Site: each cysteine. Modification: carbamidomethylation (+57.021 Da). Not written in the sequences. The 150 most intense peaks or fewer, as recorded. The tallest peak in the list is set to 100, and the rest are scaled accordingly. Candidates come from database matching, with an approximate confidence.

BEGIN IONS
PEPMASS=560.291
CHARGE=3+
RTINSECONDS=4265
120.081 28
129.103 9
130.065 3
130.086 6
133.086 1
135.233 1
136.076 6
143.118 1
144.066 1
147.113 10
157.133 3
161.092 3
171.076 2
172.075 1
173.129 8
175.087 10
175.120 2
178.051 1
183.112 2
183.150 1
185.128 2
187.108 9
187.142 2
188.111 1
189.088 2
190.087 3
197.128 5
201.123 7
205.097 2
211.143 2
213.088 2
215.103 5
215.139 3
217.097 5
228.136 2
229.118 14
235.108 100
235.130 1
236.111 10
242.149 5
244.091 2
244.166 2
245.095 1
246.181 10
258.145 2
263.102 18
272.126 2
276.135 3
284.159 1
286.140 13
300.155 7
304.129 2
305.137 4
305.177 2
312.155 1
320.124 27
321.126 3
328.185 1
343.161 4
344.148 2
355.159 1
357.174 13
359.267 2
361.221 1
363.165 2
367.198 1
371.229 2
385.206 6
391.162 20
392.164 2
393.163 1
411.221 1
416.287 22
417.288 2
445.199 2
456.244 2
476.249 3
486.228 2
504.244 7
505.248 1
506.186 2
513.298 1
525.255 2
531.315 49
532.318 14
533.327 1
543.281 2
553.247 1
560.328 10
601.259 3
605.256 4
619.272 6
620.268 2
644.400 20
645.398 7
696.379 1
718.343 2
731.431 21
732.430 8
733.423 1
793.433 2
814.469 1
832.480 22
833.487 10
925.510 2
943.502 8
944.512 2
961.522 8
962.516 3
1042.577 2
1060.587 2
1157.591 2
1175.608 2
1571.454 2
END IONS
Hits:
- DFGAIDVETSIN(deam)GLVK (99%)
Modified residues: deamidation on N12 | Formula: C74H119N17O27 | Intensity explained: 82% | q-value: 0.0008 | Observed mass: 1677.851 Da | Order taken from the database: D1-F2
Annotated peaks: 120.081 [F immonium], 129.103 [y1-H2O+], 130.086 [y1-NH3+], 147.113 [y1+], 157.133 [internal-AI-CO], 161.092 [internal-TS-CO], 171.076 [internal-TS-H2O], 173.129 [internal-SI-CO], 183.112 [internal-SI-H2O], 185.128 [internal-AI], 187.108 [internal-DV-CO], 188.111 [internal-DV-CO M+1], 189.088 [internal-TS], 201.123 [internal-SI], 205.097 [internal-FG], 215.103 [internal-DV], 229.118 [internal-ID], 235.108 [a2+], 236.111 [a2+ M+1], 242.149 [internal-GAI], 246.181 [y2+], 263.102 [b2+], 276.135 [internal-FGA], 286.140 [internal-IN(deam)G], 300.155 [internal-AID], 320.124 [b3+], 321.126 [b3+ M+1], 328.185 [internal-IDV], 344.148 [internal-DVE], 357.174 [internal-GAID], 359.267 [y3+], 363.165 [a4+], 385.206 [internal-N(deam)GLV], 391.162 [b4+], 392.164 [b4+ M+1], 416.287 [y4+], 417.288 [y4+ M+1], 476.249 [a5+], 504.244 [b5+], 505.248 [b5+ M+1], 531.315 [y5+], 532.318 [y5+ M+1], 601.259 [b6-H2O+], 619.272 [b6+], 644.400 [y6+], 645.398 [y6+ M+1], 718.343 [b7+], 731.431 [y7+], 732.430 [y7+ M+1], 814.469 [y8-H2O+], 832.480 [y8+], 833.487 [y8+ M+1], 943.502 [y9-H2O+], 944.512 [y9-H2O+ M+1], 961.522 [y9+], 1042.577 [y10-H2O+], 1060.587 [y10+], 1175.608 [y11+]

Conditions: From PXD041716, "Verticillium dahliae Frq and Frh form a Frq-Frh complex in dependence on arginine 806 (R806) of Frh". Derived from Verticillium dahliae JR2. The sample: strain: JR2; material: mycelium; medium: simulated xylem medium (liquid); time: 2 days. Digestion was done with trypsin. The instrument in this experiment was Q Exactive HF; ions were fragmented by HCD.